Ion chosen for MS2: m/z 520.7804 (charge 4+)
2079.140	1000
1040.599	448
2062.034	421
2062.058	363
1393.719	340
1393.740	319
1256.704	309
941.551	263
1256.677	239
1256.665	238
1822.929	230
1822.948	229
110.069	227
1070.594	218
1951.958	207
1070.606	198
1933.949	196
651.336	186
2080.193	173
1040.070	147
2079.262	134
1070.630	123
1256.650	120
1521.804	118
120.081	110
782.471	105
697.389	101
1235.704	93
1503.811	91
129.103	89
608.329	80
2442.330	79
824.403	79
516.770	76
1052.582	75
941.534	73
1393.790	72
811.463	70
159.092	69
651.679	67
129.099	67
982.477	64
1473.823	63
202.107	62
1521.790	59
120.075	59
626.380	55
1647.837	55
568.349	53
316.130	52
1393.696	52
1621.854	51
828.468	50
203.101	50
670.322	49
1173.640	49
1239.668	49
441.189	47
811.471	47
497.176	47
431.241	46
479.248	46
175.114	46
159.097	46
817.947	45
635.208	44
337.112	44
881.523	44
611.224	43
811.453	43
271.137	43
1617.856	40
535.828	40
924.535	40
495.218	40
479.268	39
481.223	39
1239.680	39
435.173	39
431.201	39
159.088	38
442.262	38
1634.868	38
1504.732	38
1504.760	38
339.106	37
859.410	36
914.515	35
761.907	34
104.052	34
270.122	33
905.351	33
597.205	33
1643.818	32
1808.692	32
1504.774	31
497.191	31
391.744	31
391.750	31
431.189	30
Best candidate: KEGMLQHWELGQALRQR
Match confidence: high, 99%
PTMs: none
Elemental formula: C90H146N30O25S
Intensity explained: 33%
Cleavages seen: 11 of 16
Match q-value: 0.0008
Protein: Lysosomal acid phosphatase (ACP2, P11117)
Measured neutral mass: 2079.092 Da
Stretches of unproven order: G3-M4, G11-L14, R15-Q16
Assigned peaks: Imm-M (104.052), Imm-H (110.069), Imm-W (159.092), y1 (175.114), b5-H2O^2 (271.137), internal EGML (431.201), y3-NH3 (442.262), y9^2 (535.828), y15^3 (608.329), y5-NH3 (626.380), y16^3 (651.336), y16^3 isotope (651.679), b6-NH3 (670.322), y11^2 (697.389), y7-NH3 (811.453), y13^2 (817.947), b7 (824.403), y7 (828.468), y8-NH3 (924.535), y8 (941.551), y9-H2O (1052.582), y9 (1070.606), y10-NH3 (1239.668), y10 (1256.677), y11 (1393.740), y12-H2O (1503.811), y12-NH3 (1504.774), y12 (1521.804), y13-NH3 (1617.856), b14 (1621.854), y13 (1634.868), y15 (1822.948), y16-H2O (1933.949), y16 (1951.958)

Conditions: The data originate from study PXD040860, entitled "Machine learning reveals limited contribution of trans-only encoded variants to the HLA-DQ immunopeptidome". Sample source (organism): Homo sapiens. HLA-DQ affinity purification with SPVL3 antibody from cell pellets, acid elution, offline C18 RP-HPLC fractionation at pH 2 (2-min fractions), with iRT peptides added; nanoLC C18 gradient, TripleTOF 5600, positive mode IDA with CID. Conditions of this sample: run type: fraction series; strain: IHW09061; material: HLA-homozygous B lymphoblastoid cells; medium: RPMI with 15% fetal bovine serum and sodium pyruvate; extract: HLA-DQ-bound peptides (SPVL3 antibody affinity eluate); fraction: RP-HPLC fraction 22. The analysis was done without digesting the sample with a protease. MS instrument: TripleTOF 5600.